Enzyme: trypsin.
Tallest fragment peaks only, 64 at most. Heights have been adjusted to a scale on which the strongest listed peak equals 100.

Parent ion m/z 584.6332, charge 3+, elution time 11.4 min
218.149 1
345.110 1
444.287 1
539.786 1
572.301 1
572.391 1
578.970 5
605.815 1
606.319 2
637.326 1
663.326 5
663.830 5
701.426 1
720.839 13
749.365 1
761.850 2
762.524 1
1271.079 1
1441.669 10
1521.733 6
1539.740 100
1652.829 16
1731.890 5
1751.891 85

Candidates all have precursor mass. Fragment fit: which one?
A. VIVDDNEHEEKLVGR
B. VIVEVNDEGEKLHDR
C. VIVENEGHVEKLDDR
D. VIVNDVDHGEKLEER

Answer: A, VIVDDNEHEEKLVGR.

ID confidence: 0.99
Interpreted peaks: 444.287: y4, 572.391: y5, 701.426: y6, 605.815: y10^2, 663.326: y11^2, 720.839: y12^2, 1539.740: y13, 1652.829: y14, 539.786: y9-18^2, 1521.733: y13-18, 761.850: y13-17^2, 578.970: parent-17^3, 1751.891: parent, 663.830: y11^2 isotope